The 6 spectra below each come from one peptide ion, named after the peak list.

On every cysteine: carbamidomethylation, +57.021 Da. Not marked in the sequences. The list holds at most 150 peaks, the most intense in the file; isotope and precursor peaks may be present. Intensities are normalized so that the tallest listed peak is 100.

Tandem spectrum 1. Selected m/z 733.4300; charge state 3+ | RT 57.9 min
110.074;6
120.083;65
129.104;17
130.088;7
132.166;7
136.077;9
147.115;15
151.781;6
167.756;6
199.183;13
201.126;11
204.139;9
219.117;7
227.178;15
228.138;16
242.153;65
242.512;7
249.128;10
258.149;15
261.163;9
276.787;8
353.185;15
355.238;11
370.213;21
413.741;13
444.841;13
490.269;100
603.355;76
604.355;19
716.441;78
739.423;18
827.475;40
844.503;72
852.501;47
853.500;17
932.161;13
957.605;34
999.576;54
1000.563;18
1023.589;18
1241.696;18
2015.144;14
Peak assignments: 120.08 immonium F, 129.10 y1-H2O, 130.09 y1-NH3, 147.12 y1, 199.18 a2, 201.13 int. LS, 227.18 b2, 242.15 int. LQ, 258.15 y2-NH3, 261.16 int. LF, 355.24 b3, 370.21 int. LQQ, 490.27 y4, 603.36 y5, 604.36 y5 13C, 716.44 y6, 739.42 b6, 827.48 y7-NH3, 844.50 y7, 852.50 b7, 853.50 b7 13C, 999.58 b8, 1241.70 b10
Leading candidate: LLQQQQLFLQ[+0.9840]LQILSQQK
Confidence in the match: 0.98
Mods: deamidation on Q10
Calculated monoisotopic mass: 2197.2471 Da
Precursor mass error: +9.6 ppm
Precursor neutral mass: 2197.268 Da

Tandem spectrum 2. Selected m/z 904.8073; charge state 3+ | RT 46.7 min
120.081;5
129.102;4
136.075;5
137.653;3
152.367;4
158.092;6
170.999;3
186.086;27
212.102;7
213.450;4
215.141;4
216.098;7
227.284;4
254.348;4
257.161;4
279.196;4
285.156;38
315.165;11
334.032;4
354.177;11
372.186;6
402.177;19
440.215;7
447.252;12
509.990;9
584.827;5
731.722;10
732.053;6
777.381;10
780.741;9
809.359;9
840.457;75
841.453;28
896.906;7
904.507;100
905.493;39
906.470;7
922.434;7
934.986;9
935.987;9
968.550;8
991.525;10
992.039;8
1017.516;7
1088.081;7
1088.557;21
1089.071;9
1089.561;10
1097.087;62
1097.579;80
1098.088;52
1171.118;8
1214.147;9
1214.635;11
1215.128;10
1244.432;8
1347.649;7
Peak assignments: 120.08 immonium F, 129.10 y1-H2O, 158.09 a2, 186.09 b2, 212.10 int. PN, 215.14 int. TL, 257.16 a3, 285.16 b3, 315.17 y6-NH3 2+, 354.18 b4-H2O, 372.19 b4, 440.22 int. PNLD, 840.46 y8, 841.45 y8 13C, 934.99 y18 2+, 968.55 y9, 991.53 y19 2+, 1088.08 y21-H2O 2+, 1088.56 y21-NH3 2+, 1097.09 y21 2+, 1097.58 y21 2+ 13C, 1098.09 y21 2+ 13C2
Leading candidate: NAVSFPNLDSPNVSSTLKPPSNNAIK selected as M+1
Confidence in the match: 0.90
Mods: none
Calculated monoisotopic mass: 2710.3926 Da
Precursor neutral mass: 2711.400 Da (M+1 peak)

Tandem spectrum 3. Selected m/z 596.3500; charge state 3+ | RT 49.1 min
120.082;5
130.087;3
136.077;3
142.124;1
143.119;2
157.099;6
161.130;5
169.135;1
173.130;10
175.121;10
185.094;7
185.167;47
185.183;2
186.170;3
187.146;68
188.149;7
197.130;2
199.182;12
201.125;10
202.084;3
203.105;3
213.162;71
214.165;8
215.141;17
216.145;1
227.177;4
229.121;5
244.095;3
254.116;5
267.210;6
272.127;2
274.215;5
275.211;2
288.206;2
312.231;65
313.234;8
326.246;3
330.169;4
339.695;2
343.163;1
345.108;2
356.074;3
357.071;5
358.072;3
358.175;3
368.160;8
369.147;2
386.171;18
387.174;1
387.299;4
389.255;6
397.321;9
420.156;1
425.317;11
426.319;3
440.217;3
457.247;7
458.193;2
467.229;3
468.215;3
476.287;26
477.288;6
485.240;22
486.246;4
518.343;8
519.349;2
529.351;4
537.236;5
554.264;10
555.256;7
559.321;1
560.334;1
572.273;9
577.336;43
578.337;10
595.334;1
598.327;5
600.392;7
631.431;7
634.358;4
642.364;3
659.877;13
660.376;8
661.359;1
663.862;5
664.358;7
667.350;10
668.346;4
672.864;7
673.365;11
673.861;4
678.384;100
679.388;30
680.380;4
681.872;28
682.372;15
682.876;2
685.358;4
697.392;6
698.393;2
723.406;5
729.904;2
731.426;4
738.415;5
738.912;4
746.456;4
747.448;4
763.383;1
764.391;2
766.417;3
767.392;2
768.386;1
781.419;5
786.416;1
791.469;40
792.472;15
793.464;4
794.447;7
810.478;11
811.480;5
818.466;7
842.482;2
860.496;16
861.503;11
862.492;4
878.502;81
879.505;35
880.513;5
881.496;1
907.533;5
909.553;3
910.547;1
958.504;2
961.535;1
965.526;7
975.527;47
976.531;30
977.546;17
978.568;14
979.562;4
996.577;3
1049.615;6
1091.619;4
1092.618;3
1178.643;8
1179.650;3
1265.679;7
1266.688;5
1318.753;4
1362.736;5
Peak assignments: 157.10 int. PS-CO, 173.13 int. SI-CO, 175.12 y1, 185.09 int. PS, 185.17 a2, 186.17 a2 13C, 187.15 int. IT-CO, 188.15 int. IT-CO 13C, 197.13 int. IT-H2O, 201.13 int. SI, 202.08 int. SN, 203.11 int. TT, 213.16 b2, 214.17 b2 13C, 215.14 int. IT, 216.15 int. IT 13C, 254.12 int. PSS-H2O, 272.13 int. PSS, 288.21 y2, 312.23 b3, 313.23 b3 13C, 326.25 int. LVI, 339.70 y6 2+, 386.17 int. PSSN, 387.17 int. PSSN 13C, 389.26 y3, 397.32 a4, 425.32 b4, 426.32 b4 13C, 476.29 y4, 477.29 y4 13C, 485.24 int. PSSNV, 486.25 int. PSSNV 13C, 559.32 y5-H2O, 572.27 int. PSSNVS, 577.34 y5, 578.34 y5 13C, 661.36 y6-NH3, 672.86 y13-H2O 2+, 673.37 y13-NH3 2+, 673.86 y13-NH3 2+ 13C, 678.38 y6, 679.39 y6 13C, 681.87 y13 2+, 682.37 y13 2+ 13C, 682.88 y13 2+ 13C2, 729.90 y14-NH3 2+, 738.42 y14 2+, 738.91 y14 2+ 13C, 791.47 y7, 792.47 y7 13C, 810.48 b8, 811.48 b8 13C, 860.50 y8-H2O, 861.50 y8-H2O 13C, 878.50 y8, 879.51 y8 13C, 880.51 y8 13C2, 909.55 b9, 978.57 b10-H2O, 996.58 b10, 1091.62 y10, 1092.62 y10 13C, 1178.64 y11, 1179.65 y11 13C, 1265.68 y12, 1266.69 y12 13C, 1362.74 y13
Leading candidate: VLVIPSSNVSITTSTIR
Confidence in the match: 0.99
Mods: none
Calculated monoisotopic mass: 1786.0200 Da
Precursor mass error: +4.6 ppm
Precursor neutral mass: 1786.028 Da

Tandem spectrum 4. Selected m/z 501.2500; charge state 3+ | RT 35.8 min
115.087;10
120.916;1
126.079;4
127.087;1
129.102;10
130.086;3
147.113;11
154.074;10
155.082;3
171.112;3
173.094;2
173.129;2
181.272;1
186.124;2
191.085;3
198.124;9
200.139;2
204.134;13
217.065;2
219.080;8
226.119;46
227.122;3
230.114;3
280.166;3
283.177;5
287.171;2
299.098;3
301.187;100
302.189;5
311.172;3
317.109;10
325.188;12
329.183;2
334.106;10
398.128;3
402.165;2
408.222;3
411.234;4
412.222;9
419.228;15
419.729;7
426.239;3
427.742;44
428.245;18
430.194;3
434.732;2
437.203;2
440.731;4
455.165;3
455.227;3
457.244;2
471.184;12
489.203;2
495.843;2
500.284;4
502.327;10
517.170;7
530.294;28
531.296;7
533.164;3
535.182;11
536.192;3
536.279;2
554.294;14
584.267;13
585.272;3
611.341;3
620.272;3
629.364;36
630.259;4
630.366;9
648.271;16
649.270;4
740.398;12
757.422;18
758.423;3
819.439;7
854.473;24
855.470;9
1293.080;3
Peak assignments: 129.10 y1-H2O, 130.09 y1-NH3, 147.11 y1, 155.08 b2-CH4SO, 171.11 int. GL, 186.12 y2-H2O, 191.09 a2, 198.12 int. PQ-CO, 204.13 y2, 219.08 b2, 226.12 int. PQ, 227.12 int. PQ 13C, 230.11 int. TQ, 283.18 y3-H2O, 301.19 y3, 302.19 y3 13C, 311.17 int. QVT-H2O, 317.11 int. DSGG, 325.19 int. PQV, 329.18 int. QVT, 334.11 b3, 411.23 y4-H2O, 412.22 y4-NH3, 419.23 y8-NH3 2+, 419.73 y8-NH3 2+ 13C, 426.24 int. PQVT, 427.74 y8 2+, 428.25 y8 2+ 13C, 457.24 int. QVTQ, 471.18 b6-CH4SO, 517.17 b6-H2O, 530.29 y5, 531.30 y5 13C, 535.18 b6, 554.29 int. PQVTQ, 584.27 b7-CH4SO, 585.27 b7-CH4SO 13C, 620.27 a7, 629.36 y6, 630.26 b7-H2O, 630.37 y6 13C, 648.27 b7, 649.27 b7 13C, 740.40 y7-NH3, 757.42 y7, 758.42 y7 13C, 854.47 y8, 855.47 y8 13C
Leading candidate: M[+15.9949]ADSGGLPQVTQPGK
Confidence in the match: 0.99
Mods: oxidation on M1
Calculated monoisotopic mass: 1500.7242 Da
Precursor mass error: +2.6 ppm
Precursor neutral mass: 1500.728 Da

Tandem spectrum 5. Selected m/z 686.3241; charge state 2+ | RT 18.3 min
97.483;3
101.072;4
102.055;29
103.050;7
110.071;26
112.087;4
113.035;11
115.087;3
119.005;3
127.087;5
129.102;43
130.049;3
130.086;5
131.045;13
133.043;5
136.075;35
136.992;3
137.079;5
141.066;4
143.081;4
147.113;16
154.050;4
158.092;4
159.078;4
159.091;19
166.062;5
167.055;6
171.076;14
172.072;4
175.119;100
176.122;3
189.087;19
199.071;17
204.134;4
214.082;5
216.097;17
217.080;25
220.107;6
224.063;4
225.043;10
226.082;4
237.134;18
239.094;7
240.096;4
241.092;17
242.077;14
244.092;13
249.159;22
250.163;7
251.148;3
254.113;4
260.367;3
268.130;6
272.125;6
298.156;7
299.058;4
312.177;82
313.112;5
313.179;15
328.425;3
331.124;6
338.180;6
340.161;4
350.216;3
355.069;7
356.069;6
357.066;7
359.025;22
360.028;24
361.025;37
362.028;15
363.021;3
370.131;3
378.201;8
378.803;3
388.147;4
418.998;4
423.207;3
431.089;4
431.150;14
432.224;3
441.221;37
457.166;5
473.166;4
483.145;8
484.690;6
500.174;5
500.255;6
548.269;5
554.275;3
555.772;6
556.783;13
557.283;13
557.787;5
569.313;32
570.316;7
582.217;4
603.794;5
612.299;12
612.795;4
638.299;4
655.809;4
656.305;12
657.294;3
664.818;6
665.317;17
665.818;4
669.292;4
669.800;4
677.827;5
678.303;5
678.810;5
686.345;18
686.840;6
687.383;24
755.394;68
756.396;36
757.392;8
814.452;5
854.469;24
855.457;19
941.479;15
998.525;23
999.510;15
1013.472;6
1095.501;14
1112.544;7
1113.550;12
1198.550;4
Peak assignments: 102.06 immonium E, 103.05 a1, 110.07 immonium H, 112.09 immonium R-NH3, 131.05 b1, 158.09 y1-NH3, 159.09 immonium W, 172.07 int. NG, 175.12 y1, 176.12 y1 13C, 216.10 int. EN-CO, 226.08 int. EN-H2O, 242.08 b2-H2O, 244.09 int. EN, 312.18 y2, 313.18 y2 13C, 378.20 y5 2+, 388.15 int. ENGS, 423.21 y3-H2O, 431.15 b4, 441.22 y3, 500.17 b5-H2O, 548.27 y9-NH3 2+, 556.78 y9 2+, 557.28 y9 2+ 13C, 557.79 y9 2+ 13C2, 569.31 y4, 570.32 y4 13C, 612.30 y10-H2O 2+, 612.80 y10-H2O 2+ 13C, 755.39 y5, 756.40 y5 13C, 854.47 y6, 998.53 y8, 1112.54 y9
Leading candidate: [+43.0058]-SENGSVWKEHR
Confidence in the match: 0.99
Mods: carbamylation on the N-terminus
Calculated monoisotopic mass: 1370.6327 Da
Precursor mass error: +0.7 ppm
Precursor neutral mass: 1370.634 Da

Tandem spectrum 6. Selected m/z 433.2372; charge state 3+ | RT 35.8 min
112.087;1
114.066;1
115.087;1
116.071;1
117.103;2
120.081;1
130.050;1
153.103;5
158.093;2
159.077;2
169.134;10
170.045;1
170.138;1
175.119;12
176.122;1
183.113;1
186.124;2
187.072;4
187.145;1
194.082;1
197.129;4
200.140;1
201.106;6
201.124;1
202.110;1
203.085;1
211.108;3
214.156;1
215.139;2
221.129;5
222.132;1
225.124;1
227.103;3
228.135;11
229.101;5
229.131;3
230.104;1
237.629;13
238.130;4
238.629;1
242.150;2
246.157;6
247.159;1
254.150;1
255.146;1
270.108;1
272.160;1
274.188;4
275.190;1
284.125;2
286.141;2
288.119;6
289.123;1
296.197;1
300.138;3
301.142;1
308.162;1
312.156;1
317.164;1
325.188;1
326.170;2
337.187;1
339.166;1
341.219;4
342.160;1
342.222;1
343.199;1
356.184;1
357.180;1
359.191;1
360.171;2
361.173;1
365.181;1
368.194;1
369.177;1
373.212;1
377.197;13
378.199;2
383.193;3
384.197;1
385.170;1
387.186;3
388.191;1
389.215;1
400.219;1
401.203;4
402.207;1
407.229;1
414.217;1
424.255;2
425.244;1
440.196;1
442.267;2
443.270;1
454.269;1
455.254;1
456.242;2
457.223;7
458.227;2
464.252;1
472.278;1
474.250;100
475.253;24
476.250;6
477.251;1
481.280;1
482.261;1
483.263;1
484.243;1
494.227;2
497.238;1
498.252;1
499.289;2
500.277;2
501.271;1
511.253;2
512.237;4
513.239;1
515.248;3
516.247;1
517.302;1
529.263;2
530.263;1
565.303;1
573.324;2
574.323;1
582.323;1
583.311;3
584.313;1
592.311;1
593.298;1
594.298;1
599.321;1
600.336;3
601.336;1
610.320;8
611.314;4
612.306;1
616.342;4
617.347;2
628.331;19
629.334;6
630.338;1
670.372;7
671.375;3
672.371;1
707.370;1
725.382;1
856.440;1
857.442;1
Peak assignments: 112.09 immonium R-NH3, 158.09 y1-NH3, 159.08 int. TG, 169.13 int. PV-CO, 170.14 int. PV-CO 13C, 175.12 y1, 176.12 y1 13C, 187.07 int. GE, 187.15 int. LT-CO, 197.13 int. PV, 200.14 a2, 201.11 int. PM-CO, 202.11 int. PM-CO 13C, 203.09 int. MA, 211.11 b2-NH3, 214.16 int. QL-CO, 215.14 int. LT, 227.10 int. EP, 228.14 b2, 229.10 int. PM, 229.13 y2-NH3, 230.10 int. PM 13C, 237.63 y4 2+, 238.13 y4 2+ 13C, 238.63 y4 2+ 13C2, 242.15 int. QL, 246.16 y2, 247.16 y2 13C, 254.15 int. LTG-H2O, 270.11 int. TGE-H2O, 272.16 int. LTG, 284.13 int. GEP, 288.12 int. TGE, 289.12 int. TGE 13C, 300.14 int. PMA, 301.14 int. PMA 13C, 308.16 int. EPV-H2O, 325.19 int. QLT-H2O, 326.17 int. EPV, 341.22 b3, 342.22 b3 13C, 343.20 int. QLT, 360.17 y3-NH3, 361.17 y3-NH3 13C, 377.20 y3, 378.20 y3 13C, 383.19 int. GEPV, 384.20 int. GEPV 13C, 385.17 int. TGEP, 400.22 int. QLTG, 401.20 int. LTGE, 402.21 int. LTGE 13C, 424.26 b4-H2O, 425.24 b4-NH3, 442.27 b4, 443.27 b4 13C, 456.24 y4-H2O, 457.22 y4-NH3, 458.23 y4-NH3 13C, 474.25 y4, 475.25 y4 13C, 481.28 b5-H2O, 482.26 b5-NH3, 483.26 b5-NH3 13C, 499.29 b5, 573.32 y5, 574.32 y5 13C, 600.34 a6, 601.34 a6 13C, 610.32 b6-H2O, 628.33 b6, 629.33 b6 13C, 630.34 b6 13C2, 670.37 y6, 671.38 y6 13C, 707.37 b7-H2O, 725.38 b7, 856.44 y8, 857.44 y8 13C
Leading candidate: VQLTGEPVPMAR
Confidence in the match: 0.99
Mods: none
Calculated monoisotopic mass: 1296.6860 Da
Precursor mass error: +2.9 ppm
Precursor neutral mass: 1296.690 Da

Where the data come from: The biological material was derived from Homo sapiens. Enzymatic digestion was performed using trypsin. Tandem mass spectra were obtained by HCD.